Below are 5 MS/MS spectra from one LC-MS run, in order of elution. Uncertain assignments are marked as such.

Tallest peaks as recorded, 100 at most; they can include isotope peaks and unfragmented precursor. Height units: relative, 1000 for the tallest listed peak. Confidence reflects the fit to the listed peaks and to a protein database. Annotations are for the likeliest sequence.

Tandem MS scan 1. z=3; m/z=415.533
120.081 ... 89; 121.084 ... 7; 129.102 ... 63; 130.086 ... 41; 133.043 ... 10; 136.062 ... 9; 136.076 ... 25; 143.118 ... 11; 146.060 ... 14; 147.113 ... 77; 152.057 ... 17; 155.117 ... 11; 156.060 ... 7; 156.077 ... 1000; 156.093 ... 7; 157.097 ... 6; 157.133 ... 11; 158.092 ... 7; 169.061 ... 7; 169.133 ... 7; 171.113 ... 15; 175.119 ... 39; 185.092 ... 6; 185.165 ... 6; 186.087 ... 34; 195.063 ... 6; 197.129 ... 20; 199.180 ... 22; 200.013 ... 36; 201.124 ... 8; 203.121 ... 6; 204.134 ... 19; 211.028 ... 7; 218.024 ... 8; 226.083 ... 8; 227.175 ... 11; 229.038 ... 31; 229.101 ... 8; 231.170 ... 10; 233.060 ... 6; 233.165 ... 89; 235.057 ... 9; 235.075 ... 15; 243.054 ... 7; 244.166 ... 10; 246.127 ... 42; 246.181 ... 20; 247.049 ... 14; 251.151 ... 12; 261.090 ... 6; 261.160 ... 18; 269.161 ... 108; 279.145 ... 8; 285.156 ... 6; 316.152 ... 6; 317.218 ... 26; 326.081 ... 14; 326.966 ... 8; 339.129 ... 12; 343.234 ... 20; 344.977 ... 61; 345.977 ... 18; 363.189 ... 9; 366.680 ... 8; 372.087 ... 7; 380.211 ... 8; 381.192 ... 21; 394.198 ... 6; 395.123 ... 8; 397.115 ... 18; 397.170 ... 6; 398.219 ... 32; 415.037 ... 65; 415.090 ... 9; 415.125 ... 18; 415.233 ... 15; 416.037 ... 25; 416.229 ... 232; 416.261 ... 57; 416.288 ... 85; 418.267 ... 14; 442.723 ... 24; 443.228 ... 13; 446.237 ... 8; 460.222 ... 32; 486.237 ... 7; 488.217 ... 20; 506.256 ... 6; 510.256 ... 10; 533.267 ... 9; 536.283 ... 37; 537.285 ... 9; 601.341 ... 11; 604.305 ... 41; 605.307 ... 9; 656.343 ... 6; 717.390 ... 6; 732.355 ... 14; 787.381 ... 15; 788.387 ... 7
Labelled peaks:
y1	175.119
y4	536.283
y7	787.381
y7++	394.198
y8++	442.723
y9++	486.237
y1-NH3	158.092
a1	133.043
a2	246.127
imm Y	136.076
y8++ iso1	443.228
y4 iso1	537.285
y7 iso1	788.387
Candidate peptides:
#1 C[+57.0215]LSPGGHPTYR (confidence 0.60)

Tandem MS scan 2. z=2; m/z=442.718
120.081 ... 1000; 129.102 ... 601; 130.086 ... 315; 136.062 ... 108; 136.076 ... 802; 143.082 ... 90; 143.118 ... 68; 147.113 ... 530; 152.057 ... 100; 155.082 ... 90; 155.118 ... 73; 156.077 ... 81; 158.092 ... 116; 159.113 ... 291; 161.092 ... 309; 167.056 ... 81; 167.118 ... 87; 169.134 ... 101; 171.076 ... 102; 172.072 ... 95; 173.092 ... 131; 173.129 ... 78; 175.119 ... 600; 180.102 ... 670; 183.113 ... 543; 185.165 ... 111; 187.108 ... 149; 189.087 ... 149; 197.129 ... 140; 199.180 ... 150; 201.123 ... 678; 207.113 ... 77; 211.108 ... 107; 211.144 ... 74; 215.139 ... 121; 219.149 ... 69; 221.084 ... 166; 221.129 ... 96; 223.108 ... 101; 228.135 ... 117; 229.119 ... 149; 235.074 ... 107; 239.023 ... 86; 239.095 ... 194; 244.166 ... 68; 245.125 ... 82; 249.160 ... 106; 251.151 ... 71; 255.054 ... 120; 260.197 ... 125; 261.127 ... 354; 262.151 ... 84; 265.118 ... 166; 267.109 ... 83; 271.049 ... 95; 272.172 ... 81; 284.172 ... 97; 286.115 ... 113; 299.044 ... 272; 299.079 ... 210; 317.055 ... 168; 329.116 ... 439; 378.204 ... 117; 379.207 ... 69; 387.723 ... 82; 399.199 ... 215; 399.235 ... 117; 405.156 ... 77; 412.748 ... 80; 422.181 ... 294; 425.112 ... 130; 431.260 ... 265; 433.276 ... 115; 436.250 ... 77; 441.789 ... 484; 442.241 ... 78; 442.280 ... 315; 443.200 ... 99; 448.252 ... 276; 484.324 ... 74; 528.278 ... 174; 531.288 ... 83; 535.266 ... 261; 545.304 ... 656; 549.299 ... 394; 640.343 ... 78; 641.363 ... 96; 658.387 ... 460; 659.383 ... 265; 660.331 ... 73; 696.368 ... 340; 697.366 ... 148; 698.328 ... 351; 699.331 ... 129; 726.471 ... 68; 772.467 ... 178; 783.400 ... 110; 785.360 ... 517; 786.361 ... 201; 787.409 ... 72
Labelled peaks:
y1	175.119
y2	262.151
y3	422.181
y4	535.266
y5	698.328
y6	785.360
b2	187.108
y1-NH3	158.092
y2-NH3	245.125
y3-NH3	405.156
a2	159.113
imm Y	136.076
y5 iso1	699.331
y6 iso1	786.361
Candidate peptides:
#1 VSYIC[+57.0215]SR (confidence 0.99)

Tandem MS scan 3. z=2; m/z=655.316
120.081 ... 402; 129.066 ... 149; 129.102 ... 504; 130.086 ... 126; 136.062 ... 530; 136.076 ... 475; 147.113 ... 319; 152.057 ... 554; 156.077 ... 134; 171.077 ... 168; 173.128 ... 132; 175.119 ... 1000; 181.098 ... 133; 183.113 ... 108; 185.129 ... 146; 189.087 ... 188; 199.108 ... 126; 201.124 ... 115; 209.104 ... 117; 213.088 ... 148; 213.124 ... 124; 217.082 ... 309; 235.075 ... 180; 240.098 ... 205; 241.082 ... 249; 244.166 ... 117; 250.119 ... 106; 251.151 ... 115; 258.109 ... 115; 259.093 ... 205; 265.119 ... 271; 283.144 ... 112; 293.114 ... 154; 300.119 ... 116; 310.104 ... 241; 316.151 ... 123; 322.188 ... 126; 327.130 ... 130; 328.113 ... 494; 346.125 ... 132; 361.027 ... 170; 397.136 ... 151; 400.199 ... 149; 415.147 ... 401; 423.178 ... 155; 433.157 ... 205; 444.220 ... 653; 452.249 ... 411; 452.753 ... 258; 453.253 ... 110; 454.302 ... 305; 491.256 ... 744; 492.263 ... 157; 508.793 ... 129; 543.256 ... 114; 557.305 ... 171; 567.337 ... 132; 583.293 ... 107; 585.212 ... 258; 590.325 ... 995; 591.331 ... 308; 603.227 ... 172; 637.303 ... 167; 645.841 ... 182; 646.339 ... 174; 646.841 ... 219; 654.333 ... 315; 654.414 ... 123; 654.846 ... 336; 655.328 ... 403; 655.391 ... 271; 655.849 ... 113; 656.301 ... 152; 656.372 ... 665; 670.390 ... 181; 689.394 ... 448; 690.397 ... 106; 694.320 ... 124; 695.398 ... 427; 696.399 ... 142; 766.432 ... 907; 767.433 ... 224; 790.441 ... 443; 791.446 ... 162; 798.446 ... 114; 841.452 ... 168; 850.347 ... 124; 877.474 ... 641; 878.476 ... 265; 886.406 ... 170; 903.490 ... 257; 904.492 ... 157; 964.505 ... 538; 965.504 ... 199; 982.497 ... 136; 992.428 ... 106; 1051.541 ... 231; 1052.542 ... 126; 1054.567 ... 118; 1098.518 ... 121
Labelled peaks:
y1	175.119
y4	491.256
y5	590.325
y6	689.394
y7	790.441
y8	877.474
y9	964.505
y10	1051.541
b2	259.093
b3	346.125
b4	433.157
b2-H2O	241.082
b3-H2O	328.113
b4-H2O	415.147
b6-H2O	603.227
y4 iso1	492.263
y5 iso1	591.331
y6 iso1	690.397
y7 iso1	791.446
y8 iso1	878.476
y9 iso1	965.504
y10 iso1	1052.542
Candidate peptides:
#1 [+42.0106]-DTSSSTVVSTQR (confidence 0.90)

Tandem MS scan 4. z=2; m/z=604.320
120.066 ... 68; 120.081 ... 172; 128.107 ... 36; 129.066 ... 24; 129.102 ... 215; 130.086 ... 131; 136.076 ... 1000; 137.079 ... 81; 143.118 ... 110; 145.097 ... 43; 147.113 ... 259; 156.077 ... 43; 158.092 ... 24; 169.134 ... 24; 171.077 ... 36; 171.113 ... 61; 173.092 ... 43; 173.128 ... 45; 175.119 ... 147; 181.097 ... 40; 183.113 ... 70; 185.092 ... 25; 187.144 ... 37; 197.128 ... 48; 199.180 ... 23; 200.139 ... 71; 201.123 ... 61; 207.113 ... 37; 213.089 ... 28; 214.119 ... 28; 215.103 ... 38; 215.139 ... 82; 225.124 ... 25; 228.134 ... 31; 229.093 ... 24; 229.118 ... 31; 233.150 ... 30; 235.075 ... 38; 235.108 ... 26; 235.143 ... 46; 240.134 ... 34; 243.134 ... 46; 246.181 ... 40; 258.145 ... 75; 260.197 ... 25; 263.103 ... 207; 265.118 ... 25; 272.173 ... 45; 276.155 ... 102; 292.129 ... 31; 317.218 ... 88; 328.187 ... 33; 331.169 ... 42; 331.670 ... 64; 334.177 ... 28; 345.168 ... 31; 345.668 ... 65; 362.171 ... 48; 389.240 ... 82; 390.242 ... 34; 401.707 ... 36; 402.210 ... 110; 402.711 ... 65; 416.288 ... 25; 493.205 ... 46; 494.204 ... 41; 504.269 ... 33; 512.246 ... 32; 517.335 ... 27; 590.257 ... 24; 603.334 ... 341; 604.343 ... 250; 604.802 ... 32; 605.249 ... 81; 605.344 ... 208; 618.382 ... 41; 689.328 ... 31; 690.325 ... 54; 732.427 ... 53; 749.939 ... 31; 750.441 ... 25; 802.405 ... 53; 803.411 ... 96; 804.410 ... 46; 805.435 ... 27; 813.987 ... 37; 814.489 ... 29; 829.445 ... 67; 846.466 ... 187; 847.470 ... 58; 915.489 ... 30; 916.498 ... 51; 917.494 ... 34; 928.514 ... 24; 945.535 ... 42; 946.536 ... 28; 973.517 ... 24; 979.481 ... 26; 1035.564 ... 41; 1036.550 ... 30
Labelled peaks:
y1	147.113
y2	246.181
y3	317.218
y4	416.288
y5	517.335
y6	618.382
y7	732.427
y8	846.466
y9	945.535
b2	263.103
b3	362.171
b5	590.257
y1-H2O	129.102
y1-NH3	130.086
y8-NH3	829.445
y9-NH3	928.514
a2	235.108
a3	334.177
imm Y	136.076
imm Y iso1	137.079
y8 iso1	847.470
y9 iso1	946.536
Candidate peptides:
#1 [+42.0106]-GYVNNTTVAVK (confidence 0.85)

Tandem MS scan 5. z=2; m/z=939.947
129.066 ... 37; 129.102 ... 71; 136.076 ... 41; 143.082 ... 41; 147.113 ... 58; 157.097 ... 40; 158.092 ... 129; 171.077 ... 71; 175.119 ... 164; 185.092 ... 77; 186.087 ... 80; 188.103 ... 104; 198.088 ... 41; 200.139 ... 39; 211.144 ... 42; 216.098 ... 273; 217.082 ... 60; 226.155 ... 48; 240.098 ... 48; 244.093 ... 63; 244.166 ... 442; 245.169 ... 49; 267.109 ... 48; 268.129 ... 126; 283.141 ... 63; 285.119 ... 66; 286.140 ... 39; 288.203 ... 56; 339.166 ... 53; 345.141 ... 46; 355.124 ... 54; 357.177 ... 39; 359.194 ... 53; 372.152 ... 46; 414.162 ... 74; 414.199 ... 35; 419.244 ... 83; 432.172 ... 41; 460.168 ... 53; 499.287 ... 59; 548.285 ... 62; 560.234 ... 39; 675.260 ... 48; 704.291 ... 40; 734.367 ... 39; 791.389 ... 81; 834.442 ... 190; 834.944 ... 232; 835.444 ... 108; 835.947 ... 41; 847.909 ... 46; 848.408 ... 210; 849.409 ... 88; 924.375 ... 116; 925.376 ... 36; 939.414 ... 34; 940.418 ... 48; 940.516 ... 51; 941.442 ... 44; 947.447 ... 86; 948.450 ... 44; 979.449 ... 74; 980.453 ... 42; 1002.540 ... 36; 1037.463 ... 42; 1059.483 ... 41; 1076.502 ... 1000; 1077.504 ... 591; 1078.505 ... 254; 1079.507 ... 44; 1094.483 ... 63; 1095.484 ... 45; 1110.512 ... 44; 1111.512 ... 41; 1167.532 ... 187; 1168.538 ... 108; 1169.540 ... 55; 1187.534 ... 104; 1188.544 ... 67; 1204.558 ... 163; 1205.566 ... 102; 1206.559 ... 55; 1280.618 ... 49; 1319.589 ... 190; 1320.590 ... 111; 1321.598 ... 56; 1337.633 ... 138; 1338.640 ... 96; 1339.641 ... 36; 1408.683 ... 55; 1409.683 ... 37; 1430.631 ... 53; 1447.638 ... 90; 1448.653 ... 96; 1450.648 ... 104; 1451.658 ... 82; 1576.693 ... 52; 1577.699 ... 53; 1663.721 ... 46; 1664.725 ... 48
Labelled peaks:
y1	147.113
y2	244.166
y3	359.194
y8	947.447
y9	1110.512
y10	1167.532
y11	1280.618
y12	1337.633
y13	1408.683
b2	186.087
b3	283.141
b12	1076.502
y1-H2O	129.102
y2-H2O	226.155
b12-NH3	1059.483
a2	158.092
int(PST-H2O)	268.129
int(PST)	286.140
int(APST)	357.177
int(PSTAG)	414.199
int(W[+15.9949]EID)	560.234
imm Y	136.076
y2 iso1	245.169
y8 iso1	948.450
b12 iso1	1077.504
b12 iso2	1078.505
b12 iso3	1079.507
y9 iso1	1111.512
y10 iso1	1168.538
y10 iso2	1169.540
y12 iso1	1338.640
y12 iso2	1339.641
y13 iso1	1409.683
Candidate peptides:
#1 NAPSTAGLGYGSW[+15.9949]EIDPK (confidence 0.70)

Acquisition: The origin of the sample is Homo sapiens. Conditions of this sample: strain: MOLM-14; material: cells; genotype: NRAS G12C; extract: multiplexed kinase inhibitor bead enrichment. Digestion protease: trypsin. Run on Q Exactive HF, fragmented with HCD.